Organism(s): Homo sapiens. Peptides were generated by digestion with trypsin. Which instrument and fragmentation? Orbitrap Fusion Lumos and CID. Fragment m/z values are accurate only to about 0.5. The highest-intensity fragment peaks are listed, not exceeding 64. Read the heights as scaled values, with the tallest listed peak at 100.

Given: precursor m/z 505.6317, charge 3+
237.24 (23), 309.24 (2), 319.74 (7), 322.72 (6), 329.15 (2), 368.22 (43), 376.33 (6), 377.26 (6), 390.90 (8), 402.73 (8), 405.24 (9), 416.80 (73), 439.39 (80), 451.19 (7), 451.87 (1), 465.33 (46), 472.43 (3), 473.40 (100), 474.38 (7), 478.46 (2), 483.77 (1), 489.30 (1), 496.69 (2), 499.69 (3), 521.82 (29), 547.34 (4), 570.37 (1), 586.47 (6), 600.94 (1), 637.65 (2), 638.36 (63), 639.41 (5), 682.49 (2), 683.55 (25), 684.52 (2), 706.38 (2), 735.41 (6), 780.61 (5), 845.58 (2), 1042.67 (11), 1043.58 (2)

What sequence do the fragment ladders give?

The precursor ion at m/z 505.6317 carries charge 3+, so its neutral mass is 1513.873 Da.

Here is the y series, read from the C-terminus and starting from water plus a proton (19.018):
y1 376.33: +357.31 = K(+229.16)
y2 473.40: +97.07 = P
y3 586.47: +113.07 = L/I
y4 683.55: +97.08 = P
y5 780.61: +97.06 = P
What remains between the final y ion and the whole peptide (MH+)? 734.27 = a gap (residues unknown)

Take a proton (1.007) as the start and read the b series from the N-terminus:
b ion 638.36: +637.35 = a gap (residues unknown)
b ion 735.41: +97.05 = P
b ion 1042.67: +307.26 = a gap that may be C(+57.02) + F, or C(+57.02) + M(+15.99) (this step gives no order)
(MH+ - H2O) less the final b ion: 454.20 = a gap that may be K(+229.16) + P (this step gives no order)

Partial sequence: {637.35}PPPLPK(tmt). Each L may be isoleucine.

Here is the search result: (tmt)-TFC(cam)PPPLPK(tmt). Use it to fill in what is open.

(tmt)-TFC(cam) accounts for the 637.35 gap (calc. 637.310).
Total: 1513.873 Da calculated, 1513.873 Da from the precursor.

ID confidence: 99%
Peaks accounted for: y2 at 473.40 | y6(2+) at 439.39 | b5(2+) at 416.80 | b3 at 638.36 | b6(2+) at 465.33 | b4(2+) at 368.22 | b7(2+) at 521.82 | y4 at 683.55 | y2(2+) at 237.24 | b7 at 1042.67 | y5(2+) at 390.90 | y2 isotope at 474.38 | y3 at 586.47 | y1 at 376.33 | b4 at 735.41 | y5 at 780.61 | b3 isotope at 639.41 | p-H2O(3+) at 499.69 | b7 isotope at 1043.58 | y4 isotope at 684.52